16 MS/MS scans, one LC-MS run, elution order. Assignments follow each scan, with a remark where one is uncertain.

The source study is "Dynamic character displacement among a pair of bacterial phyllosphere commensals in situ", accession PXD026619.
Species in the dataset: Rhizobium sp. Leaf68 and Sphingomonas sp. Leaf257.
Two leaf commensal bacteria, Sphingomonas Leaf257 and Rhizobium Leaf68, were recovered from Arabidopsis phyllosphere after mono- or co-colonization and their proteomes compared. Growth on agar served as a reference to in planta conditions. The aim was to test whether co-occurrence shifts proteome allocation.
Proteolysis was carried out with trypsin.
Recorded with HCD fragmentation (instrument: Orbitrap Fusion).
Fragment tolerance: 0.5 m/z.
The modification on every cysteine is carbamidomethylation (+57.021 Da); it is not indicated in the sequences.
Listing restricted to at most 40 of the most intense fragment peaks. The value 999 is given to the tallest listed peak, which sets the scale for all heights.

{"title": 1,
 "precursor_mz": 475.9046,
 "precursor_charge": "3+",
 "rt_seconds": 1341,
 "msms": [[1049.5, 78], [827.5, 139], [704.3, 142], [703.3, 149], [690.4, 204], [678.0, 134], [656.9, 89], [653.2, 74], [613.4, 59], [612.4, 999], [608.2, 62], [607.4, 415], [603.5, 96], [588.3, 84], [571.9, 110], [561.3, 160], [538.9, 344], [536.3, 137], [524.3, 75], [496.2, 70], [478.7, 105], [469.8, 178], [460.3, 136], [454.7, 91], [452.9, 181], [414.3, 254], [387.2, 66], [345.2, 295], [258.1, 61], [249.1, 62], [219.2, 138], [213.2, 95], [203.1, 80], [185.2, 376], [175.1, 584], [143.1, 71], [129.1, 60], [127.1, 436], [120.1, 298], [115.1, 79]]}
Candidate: IVAADEHETN[+0.9840]GIR
Estimated confidence: 99%
Annotation:
m/z 175.1: y_1+ +R
m/z 345.2: y_3+ +GI
m/z 460.3: y_4+ +N[+0.9840]
m/z 561.3: y_5+ +T
m/z 690.4: y_6+ +E
m/z 827.5: y_7+ +H
m/z 414.3: y_7++
m/z 478.7: y_8++ +E
m/z 536.3: y_9++ +D
m/z 571.9: y_10++ +A
m/z 607.4: y_11++ +A
m/z 656.9: y_12++ +V
m/z 213.2: b_2+ +IV
m/z 185.2: a_2+

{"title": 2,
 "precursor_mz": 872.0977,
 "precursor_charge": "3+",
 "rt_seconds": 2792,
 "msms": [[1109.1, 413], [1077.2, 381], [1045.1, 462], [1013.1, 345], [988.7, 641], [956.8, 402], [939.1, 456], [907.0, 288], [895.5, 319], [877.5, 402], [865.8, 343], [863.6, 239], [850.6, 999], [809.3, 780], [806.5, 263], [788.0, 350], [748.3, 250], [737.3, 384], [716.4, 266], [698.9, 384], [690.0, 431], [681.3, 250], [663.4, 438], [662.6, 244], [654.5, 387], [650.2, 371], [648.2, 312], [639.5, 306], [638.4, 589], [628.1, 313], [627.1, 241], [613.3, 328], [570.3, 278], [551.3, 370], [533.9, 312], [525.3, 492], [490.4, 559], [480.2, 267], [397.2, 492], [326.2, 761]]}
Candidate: MGHAGAIVSGGQGGAEDKIAAM[+15.9949]EAAGIK isolated at M+1
Estimated confidence: 90%
Annotation:
m/z 806.5: y_8+
m/z 877.5: y_9+ +A
m/z 895.5: y_19++
m/z 939.1: y_20++ +S
m/z 988.7: y_21++ +V
m/z 1045.1: y_22++ +I
m/z 1109.1: y_24++ +GA
m/z 809.3: y_26+++ +HA
m/z 326.2: b_3+ +MGH
m/z 397.2: b_4+ +A
m/z 525.3: b_6+ +GA
m/z 638.4: b_7+ +I
m/z 737.3: b_8+ +V
m/z 533.9: b_12++
m/z 748.3: b_17++
m/z 570.3: y_6-H2O+
m/z 863.6: b_10-H2O+
m/z 865.8: parent-H2O+++
m/z 639.5: b_7+ iso1

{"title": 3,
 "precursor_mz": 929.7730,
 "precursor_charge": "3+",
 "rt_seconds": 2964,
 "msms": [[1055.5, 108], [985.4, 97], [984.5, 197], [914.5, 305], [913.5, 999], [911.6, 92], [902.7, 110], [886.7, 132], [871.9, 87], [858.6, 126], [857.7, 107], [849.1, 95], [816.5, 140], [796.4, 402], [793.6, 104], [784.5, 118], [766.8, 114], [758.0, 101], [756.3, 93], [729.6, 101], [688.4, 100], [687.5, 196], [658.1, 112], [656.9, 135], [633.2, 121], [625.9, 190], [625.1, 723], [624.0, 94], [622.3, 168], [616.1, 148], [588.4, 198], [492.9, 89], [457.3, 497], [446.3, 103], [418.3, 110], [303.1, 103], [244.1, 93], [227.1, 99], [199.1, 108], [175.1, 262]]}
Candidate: TTNETQNDLREETAEAAPEVAVQDR
Estimated confidence: 90%
Annotation:
m/z 175.1: y_1+ +R
m/z 418.3: y_3+ +QD
m/z 588.4: y_5+ +AV
m/z 687.5: y_6+ +V
m/z 816.5: y_7+ +E
m/z 913.5: y_8+ +P
m/z 457.3: y_8++
m/z 984.5: y_9+ +A
m/z 492.9: y_9++
m/z 1055.5: y_10+ +A
m/z 446.3: b_4+
m/z 766.8: b_13++
m/z 902.7: b_16++ +AEA
m/z 758.0: b_13-H2O++
m/z 793.6: b_14-H2O++
m/z 688.4: y_6+ iso1
m/z 914.5: y_8+ iso1
m/z 985.4: y_9+ iso1

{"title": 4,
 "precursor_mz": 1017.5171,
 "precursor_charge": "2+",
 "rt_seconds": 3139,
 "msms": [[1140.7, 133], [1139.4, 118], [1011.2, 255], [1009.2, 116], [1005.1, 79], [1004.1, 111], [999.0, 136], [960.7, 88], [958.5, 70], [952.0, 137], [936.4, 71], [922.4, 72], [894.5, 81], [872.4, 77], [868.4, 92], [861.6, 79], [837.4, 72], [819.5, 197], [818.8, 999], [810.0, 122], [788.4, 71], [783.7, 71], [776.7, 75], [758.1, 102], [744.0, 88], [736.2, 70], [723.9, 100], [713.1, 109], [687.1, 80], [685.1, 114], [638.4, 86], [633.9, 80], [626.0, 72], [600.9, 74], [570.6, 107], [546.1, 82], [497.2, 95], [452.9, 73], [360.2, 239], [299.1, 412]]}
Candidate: LGQVPLGTQPHEMVADAGGR isolated at M+1
Estimated confidence: 99%
Annotation:
m/z 360.2: y_4+
m/z 546.1: y_6+ +AD
m/z 1139.4: y_11+
m/z 570.6: y_11++
m/z 685.1: y_13++ +TQ
m/z 818.8: y_16++ +PLG
m/z 960.7: y_19++ +GQV
m/z 299.1: b_3+ +LGQ
m/z 894.5: b_9+
m/z 837.4: b_16++

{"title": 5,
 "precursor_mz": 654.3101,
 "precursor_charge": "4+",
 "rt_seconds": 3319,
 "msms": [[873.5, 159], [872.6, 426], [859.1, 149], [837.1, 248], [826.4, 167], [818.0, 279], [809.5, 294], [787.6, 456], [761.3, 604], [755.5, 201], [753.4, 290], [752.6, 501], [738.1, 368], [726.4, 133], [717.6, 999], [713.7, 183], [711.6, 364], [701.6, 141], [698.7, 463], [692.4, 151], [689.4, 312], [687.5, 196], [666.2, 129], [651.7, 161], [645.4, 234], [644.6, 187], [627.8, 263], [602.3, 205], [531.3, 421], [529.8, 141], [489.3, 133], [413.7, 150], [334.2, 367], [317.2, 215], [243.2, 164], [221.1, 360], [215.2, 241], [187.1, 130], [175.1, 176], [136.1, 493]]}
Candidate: YGLMGPN[+0.9840]HAVVTACSTGAHSIGDAAR
Estimated confidence: 80%
Close rivals: something else - 20%
Annotation:
m/z 175.1: y_1+ +R
m/z 317.2: y_3+ +AA
m/z 489.3: y_5+ +GD
m/z 602.3: y_6+ +I
m/z 689.4: y_7+ +S
m/z 826.4: y_8+ +H
m/z 413.7: y_8++
m/z 651.7: y_13++
m/z 687.5: y_14++ +A
m/z 738.1: y_15++ +T
m/z 787.6: y_16++ +V
m/z 837.1: y_17++ +V
m/z 872.6: y_18++ +A
m/z 627.8: y_19+++ +H
m/z 698.7: y_21+++ +PN[+0.9840]
m/z 717.6: y_22+++ +G
m/z 761.3: y_23+++ +M
m/z 818.0: y_25+++ +GL
m/z 221.1: b_2+ +YG
m/z 334.2: b_3+ +L
m/z 136.1: imm Y

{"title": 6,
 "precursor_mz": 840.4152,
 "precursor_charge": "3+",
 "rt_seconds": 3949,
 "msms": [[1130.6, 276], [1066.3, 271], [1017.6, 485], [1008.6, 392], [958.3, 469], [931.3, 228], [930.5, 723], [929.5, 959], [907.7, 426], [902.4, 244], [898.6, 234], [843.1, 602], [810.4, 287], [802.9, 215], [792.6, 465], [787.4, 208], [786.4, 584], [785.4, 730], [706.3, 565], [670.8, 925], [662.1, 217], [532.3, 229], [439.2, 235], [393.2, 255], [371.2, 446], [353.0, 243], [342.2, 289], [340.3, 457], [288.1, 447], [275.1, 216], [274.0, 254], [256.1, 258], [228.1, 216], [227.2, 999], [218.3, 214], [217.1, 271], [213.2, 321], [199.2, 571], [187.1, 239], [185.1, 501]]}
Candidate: ADTTDTTETGDAPLIDLNEASIKK
Estimated confidence: 99%
Annotation:
m/z 274.0: y_5++
m/z 902.4: y_8+ +LNE
m/z 1017.6: y_9+ +D
m/z 1130.6: y_10+ +I
m/z 670.8: y_12++ +PL
m/z 792.6: y_15++ +GDA
m/z 843.1: y_16++ +T
m/z 907.7: y_17++ +E
m/z 958.3: y_18++ +T
m/z 1008.6: y_19++ +T
m/z 187.1: b_2+ +AD
m/z 288.1: b_3+ +T
m/z 662.1: y_12-H2O++
m/z 898.6: y_17-H2O++
m/z 371.2: b_4-H2O+ or y_3-NH3+
m/z 706.3: b_7+ or y_13++
m/z 1066.3: y_20++ or b_21++

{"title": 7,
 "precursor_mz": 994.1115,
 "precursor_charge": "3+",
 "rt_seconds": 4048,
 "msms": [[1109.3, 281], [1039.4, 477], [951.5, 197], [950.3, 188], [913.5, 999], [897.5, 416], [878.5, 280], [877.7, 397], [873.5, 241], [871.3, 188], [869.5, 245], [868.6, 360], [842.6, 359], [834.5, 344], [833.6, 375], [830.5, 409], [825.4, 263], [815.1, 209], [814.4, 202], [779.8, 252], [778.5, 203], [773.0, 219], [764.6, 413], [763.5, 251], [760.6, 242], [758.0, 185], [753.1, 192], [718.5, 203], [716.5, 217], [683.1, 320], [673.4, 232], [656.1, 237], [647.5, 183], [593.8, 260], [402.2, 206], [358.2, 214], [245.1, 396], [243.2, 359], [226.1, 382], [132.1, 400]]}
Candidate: NQPM[+15.9949]LYAEDFSPNTVAGACPTCHGIGR isolated at M+1
Estimated confidence: 85%
Close rivals: something else - 15%
Annotation:
m/z 402.2: y_4+
m/z 897.5: y_8+
m/z 951.5: y_18++
m/z 673.4: y_19+++ +D
m/z 1109.3: y_21++ +AE
m/z 913.5: y_25+++
m/z 243.2: b_2+ +NQ
m/z 763.5: b_6+
m/z 825.4: y_16-H2O++
m/z 226.1: b_2-NH3+

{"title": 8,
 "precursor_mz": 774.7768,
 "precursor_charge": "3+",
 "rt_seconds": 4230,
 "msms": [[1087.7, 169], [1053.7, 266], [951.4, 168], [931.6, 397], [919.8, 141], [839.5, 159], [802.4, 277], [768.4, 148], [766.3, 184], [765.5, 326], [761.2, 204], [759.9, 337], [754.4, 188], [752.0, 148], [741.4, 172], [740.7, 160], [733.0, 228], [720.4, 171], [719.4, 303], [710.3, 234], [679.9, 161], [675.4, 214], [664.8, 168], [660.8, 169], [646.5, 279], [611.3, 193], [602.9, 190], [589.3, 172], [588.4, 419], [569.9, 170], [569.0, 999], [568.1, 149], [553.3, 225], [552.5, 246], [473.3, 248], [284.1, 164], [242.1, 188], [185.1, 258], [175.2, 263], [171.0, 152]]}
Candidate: GRGIVLNEPSVVAVETIN[+0.9840]GIKR
Estimated confidence: 85%
Close rivals: something else - 15%
Annotation:
m/z 175.2: y_1+ +R
m/z 473.3: y_4+ +GIK
m/z 588.4: y_5+ +N[+0.9840]
m/z 802.4: y_7+ +TI
m/z 931.6: y_8+ +E
m/z 242.1: b_5++
m/z 710.3: b_7+ +LN
m/z 839.5: b_8+ +E
m/z 611.3: b_12++
m/z 761.2: b_15++ +AVE
m/z 752.0: b_15-H2O++
m/z 589.3: y_5+ iso1

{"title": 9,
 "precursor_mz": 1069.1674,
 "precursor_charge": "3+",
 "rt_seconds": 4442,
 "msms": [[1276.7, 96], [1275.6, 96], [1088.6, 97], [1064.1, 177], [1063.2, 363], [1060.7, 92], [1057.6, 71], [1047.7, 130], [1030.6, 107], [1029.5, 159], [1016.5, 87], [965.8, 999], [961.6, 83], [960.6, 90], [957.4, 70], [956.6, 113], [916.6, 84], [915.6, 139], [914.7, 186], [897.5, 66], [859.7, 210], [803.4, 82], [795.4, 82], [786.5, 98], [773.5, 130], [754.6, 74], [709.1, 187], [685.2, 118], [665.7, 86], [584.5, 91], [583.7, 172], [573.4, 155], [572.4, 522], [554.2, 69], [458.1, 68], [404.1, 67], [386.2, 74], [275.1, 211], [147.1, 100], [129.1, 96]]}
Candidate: WRDQFNLSLDPDTAESYHDQTLPAEGAK isolated at M+1
Estimated confidence: 98%
Annotation:
m/z 147.1: y_1+ +K
m/z 275.1: y_3+ +GA
m/z 404.1: y_4+ +E
m/z 572.4: y_6+ +PA
m/z 786.5: y_8+ +TL
m/z 914.7: y_9+ +Q
m/z 1029.5: y_10+ +D
m/z 665.7: y_12++ +YH
m/z 709.1: y_13++ +S
m/z 773.5: y_14++ +E
m/z 859.7: y_16++ +TA
m/z 965.8: y_18++ +PD
m/z 458.1: b_3+ +WRD
m/z 960.6: b_7+
m/z 1275.6: b_10+ +SLD
m/z 1088.6: b_18++
m/z 129.1: y_1-H2O+
m/z 386.2: y_4-H2O+
m/z 554.2: y_6-H2O+
m/z 897.5: y_9-NH3+
m/z 956.6: y_18-H2O++
m/z 1063.2: parent-H2O+++
m/z 573.4: y_6+ iso1
m/z 915.6: y_9+ iso1
m/z 1030.6: y_10+ iso1
m/z 1276.7: b_10+ iso1

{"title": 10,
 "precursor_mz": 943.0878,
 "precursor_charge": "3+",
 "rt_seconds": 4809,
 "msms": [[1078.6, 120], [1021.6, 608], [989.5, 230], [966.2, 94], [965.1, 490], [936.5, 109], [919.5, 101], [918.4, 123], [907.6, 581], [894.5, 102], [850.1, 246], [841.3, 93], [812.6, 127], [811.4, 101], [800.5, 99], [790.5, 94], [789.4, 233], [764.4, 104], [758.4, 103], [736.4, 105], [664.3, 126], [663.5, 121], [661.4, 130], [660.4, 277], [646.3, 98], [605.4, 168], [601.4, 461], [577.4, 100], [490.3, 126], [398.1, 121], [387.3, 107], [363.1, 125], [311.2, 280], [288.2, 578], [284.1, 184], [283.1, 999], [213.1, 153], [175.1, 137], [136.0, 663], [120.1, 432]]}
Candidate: YFSDCILN[+0.9840]DRDPEPDAEEGLSDLR
Estimated confidence: 95%
Annotation:
m/z 175.1: y_1+ +R
m/z 288.2: y_2+ +L
m/z 490.3: y_4+ +SD
m/z 660.4: y_6+ +GL
m/z 789.4: y_7+ +E
m/z 918.4: y_8+ +E
m/z 989.5: y_9+ +A
m/z 601.4: y_11++ +PD
m/z 850.1: y_15++
m/z 907.6: y_16++ +D
m/z 605.4: y_16+++
m/z 965.1: y_17++ +N[+0.9840]
m/z 1021.6: y_18++ +L
m/z 311.2: b_2+ +YF
m/z 398.1: b_3+ +S
m/z 283.1: a_2+
m/z 120.1: imm F
m/z 136.0: imm Y
m/z 661.4: y_6+ iso1
m/z 790.5: y_7+ iso1

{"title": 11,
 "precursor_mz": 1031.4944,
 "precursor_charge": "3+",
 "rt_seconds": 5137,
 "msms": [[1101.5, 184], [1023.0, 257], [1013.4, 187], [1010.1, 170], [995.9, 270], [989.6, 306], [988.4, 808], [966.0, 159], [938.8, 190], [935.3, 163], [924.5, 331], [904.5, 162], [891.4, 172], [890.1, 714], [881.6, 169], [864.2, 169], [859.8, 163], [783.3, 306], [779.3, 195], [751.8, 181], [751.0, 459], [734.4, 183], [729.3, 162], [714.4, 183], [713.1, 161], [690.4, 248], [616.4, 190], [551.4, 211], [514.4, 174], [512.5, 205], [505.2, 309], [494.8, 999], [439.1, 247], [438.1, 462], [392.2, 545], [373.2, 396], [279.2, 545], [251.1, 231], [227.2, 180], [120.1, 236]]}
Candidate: MFILVDDEDRENEGDLVIPAQM[+15.9949]ATPEK isolated at M+1
Estimated confidence: 90%
Annotation:
m/z 373.2: y_3+ +PEK
m/z 891.4: y_8+
m/z 988.4: y_9+ +P
m/z 494.8: y_9++
m/z 551.4: y_10++ +I
m/z 938.8: y_25+++
m/z 279.2: b_2+ +MF
m/z 392.2: b_3+ +I
m/z 505.2: b_4+ +L
m/z 890.1: b_15++
m/z 995.9: b_17++ +LV
m/z 734.4: y_14-H2O++
m/z 251.1: a_2+
m/z 1101.5: y_10+ or b_19++
m/z 120.1: imm F
m/z 989.6: y_9+ iso1

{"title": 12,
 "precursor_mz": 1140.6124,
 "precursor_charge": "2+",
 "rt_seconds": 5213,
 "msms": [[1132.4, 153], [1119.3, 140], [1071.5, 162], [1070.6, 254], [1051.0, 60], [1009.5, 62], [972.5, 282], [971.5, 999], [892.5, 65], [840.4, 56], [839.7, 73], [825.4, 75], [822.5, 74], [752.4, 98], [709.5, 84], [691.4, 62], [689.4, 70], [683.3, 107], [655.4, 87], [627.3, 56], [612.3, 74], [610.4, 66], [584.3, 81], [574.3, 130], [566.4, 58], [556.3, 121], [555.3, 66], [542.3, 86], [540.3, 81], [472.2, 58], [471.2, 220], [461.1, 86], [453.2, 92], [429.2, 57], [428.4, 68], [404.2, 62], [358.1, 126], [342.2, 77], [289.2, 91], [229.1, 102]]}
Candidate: [+43.0058]-GKEILANSGLAIVPANDLGDAAK
Estimated confidence: 90%
Annotation:
m/z 289.2: y_3+ +AAK
m/z 404.2: y_4+ +D
m/z 461.1: y_5+ +G
m/z 574.3: y_6+ +L
m/z 689.4: y_7+ +D
m/z 971.5: y_10+ +PAN
m/z 1070.6: y_11+ +V
m/z 229.1: b_2+ +[+43.0058]-GK
m/z 358.1: b_3+ +E
m/z 471.2: b_4+ +I
m/z 584.3: b_5+ +L
m/z 655.4: b_6+ +A
m/z 453.2: b_4-H2O+
m/z 566.4: b_5-H2O+
m/z 752.4: b_7-NH3+
m/z 1009.5: b_10-NH3+
m/z 627.3: a_6+
m/z 556.3: a_5+ or y_6-H2O+
m/z 1132.4: parent-NH3++
m/z 472.2: b_4+ iso1
m/z 972.5: y_10+ iso1
m/z 1071.5: y_11+ iso1

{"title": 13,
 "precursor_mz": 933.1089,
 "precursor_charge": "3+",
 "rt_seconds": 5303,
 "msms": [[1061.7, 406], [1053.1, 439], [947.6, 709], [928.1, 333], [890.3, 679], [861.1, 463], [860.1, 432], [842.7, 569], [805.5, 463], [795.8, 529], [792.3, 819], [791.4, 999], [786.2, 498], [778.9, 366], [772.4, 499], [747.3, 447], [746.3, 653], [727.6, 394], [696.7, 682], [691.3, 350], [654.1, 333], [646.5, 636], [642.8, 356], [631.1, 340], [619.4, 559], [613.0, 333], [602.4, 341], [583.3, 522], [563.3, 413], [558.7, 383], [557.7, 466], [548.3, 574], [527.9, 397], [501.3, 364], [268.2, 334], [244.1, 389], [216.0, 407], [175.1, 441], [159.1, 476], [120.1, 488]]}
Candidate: KPGGGGEYPTQDGFGWTNGVTAAMLER isolated at M+1
Estimated confidence: 90%
Annotation:
m/z 175.1: y_1+ +R
m/z 548.3: y_4+ +MLE
m/z 619.4: y_5+ +A
m/z 791.4: y_7+ +TA
m/z 947.6: y_9+ +GV
m/z 1061.7: y_10+ +N
m/z 805.5: y_15++
m/z 583.3: b_7+
m/z 746.3: b_8+ +Y
m/z 696.7: b_14++
m/z 120.1: imm F
m/z 159.1: imm W

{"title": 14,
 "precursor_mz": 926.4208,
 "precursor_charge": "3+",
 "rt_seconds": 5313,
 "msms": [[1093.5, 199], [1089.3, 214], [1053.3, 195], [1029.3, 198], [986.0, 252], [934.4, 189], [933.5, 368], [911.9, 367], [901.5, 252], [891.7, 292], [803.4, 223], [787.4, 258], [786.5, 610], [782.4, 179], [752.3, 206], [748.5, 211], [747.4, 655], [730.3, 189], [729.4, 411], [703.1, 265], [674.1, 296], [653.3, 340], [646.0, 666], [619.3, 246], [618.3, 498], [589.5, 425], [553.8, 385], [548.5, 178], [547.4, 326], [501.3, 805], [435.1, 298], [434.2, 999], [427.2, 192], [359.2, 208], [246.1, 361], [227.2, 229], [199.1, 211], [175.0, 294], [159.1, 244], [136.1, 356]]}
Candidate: LLGTDVANASM[+15.9949]YDGSTACWEAIGMAR isolated at M+1
Estimated confidence: 90%
Annotation:
m/z 175.0: y_1+ +R
m/z 246.1: y_2+ +A
m/z 434.2: y_4+ +GM
m/z 618.3: y_6+ +AI
m/z 747.4: y_7+ +E
m/z 933.5: y_8+ +W
m/z 1093.5: y_9+ +C
m/z 227.2: b_2+ +LL
m/z 359.2: y_3-H2O+
m/z 729.4: y_7-H2O+
m/z 199.1: a_2+
m/z 547.4: y_5+ or y_9++
m/z 1089.3: y_20++ or b_11+
m/z 136.1: imm Y
m/z 159.1: imm W
m/z 435.1: y_4+ iso1
m/z 619.3: y_6+ iso1
m/z 730.3: y_7-H2O+ iso1
m/z 748.5: y_7+ iso1
m/z 934.4: y_8+ iso1

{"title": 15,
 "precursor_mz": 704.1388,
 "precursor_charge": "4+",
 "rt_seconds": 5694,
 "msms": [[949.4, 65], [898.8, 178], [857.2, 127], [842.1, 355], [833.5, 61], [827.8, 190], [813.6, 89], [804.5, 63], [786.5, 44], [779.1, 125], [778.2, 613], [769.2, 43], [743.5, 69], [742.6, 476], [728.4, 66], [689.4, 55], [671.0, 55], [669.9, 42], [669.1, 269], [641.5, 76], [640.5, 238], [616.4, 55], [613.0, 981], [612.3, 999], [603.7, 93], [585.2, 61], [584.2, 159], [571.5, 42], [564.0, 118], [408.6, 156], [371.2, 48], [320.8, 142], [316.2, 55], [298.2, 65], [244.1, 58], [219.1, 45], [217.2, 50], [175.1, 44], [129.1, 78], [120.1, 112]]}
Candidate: VKGGFTVDLN[+0.9840]GAVAFLPGSQVDIRPVR
Estimated confidence: 75%
Close rivals: something else - 25%
Annotation:
m/z 175.1: y_1+ +R
m/z 371.2: y_3+ +PV
m/z 640.5: y_5+ +IR
m/z 320.8: y_5++
m/z 564.0: y_10++
m/z 612.3: y_11++ +P
m/z 669.1: y_12++ +L
m/z 742.6: y_13++ +F
m/z 778.2: y_14++ +A
m/z 827.8: y_15++ +V
m/z 689.4: b_7+
m/z 804.5: b_8+ +D
m/z 786.5: b_8-H2O+
m/z 857.2: y_25-H2O+++ or y_25-NH3+++
m/z 120.1: imm F
m/z 641.5: y_5+ iso1

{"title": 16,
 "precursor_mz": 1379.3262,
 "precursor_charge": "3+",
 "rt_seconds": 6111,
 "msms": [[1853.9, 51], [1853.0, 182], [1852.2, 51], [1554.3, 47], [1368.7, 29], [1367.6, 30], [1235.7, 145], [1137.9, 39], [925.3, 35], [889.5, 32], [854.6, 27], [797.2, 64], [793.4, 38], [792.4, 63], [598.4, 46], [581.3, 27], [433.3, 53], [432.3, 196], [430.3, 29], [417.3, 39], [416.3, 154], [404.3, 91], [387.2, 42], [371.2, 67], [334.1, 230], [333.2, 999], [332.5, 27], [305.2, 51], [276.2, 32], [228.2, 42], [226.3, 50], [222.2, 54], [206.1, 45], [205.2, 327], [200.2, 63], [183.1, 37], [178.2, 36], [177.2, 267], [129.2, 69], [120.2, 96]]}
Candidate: GFQVPGTDNLYQTLYYPAAADAANPKPEFSDNFDLGAR isolated at M+2
Estimated confidence: 80%
Close rivals: something else - 20%
Annotation:
m/z 416.3: y_4+
m/z 792.4: y_7+ +NFD
m/z 1367.6: y_12+
m/z 797.2: y_14++ +PK
m/z 925.3: y_17++ +AAN
m/z 1137.9: y_22++
m/z 1852.2: y_34++
m/z 205.2: b_2+ +GF
m/z 333.2: b_3+ +Q
m/z 432.3: b_4+ +V
m/z 228.2: y_2-H2O+
m/z 177.2: a_2+
m/z 305.2: a_3+
m/z 404.3: a_4+
m/z 120.2: imm F
m/z 417.3: y_4+ iso1
m/z 433.3: b_4+ iso1
m/z 793.4: y_7+ iso1
m/z 1368.7: y_12+ iso1